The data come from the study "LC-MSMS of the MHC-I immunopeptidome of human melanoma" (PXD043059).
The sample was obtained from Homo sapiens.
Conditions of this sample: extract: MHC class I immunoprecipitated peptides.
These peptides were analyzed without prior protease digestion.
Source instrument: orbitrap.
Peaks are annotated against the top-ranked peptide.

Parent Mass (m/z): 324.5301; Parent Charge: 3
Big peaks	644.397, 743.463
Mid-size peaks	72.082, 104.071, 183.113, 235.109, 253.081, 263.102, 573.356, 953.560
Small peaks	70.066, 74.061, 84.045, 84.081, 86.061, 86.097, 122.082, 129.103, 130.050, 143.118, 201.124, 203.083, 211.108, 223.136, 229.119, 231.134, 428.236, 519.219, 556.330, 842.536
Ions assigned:
ion	m/z
y4++	223.14
y5 +K	573.36
y6 +A	644.40
y7 +V	743.46
y8 +V	842.54
b2 +EV	229.12
y4-NH3	428.24
y5-NH3	556.33
b2-H2O	211.11
a2	201.12
imm V	72.08
imm E-H2O	84.05
imm K-NH3	84.08
Peptide: EVVAKGRGR, probability 99%
Modified residues: none; Calculated mass: 970.5672 Da; Precursor mass error: +1.3 ppm; Intensity explained: 63%; Bonds covered: 5 of 8; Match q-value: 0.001; Source protein: U6 snRNA-associated Sm-like protein LSm4 (LSM4, Q9Y4Z0); Location: 82-90; Measured neutral mass: 970.568 Da; Residues whose order the peaks leave open: G6-R9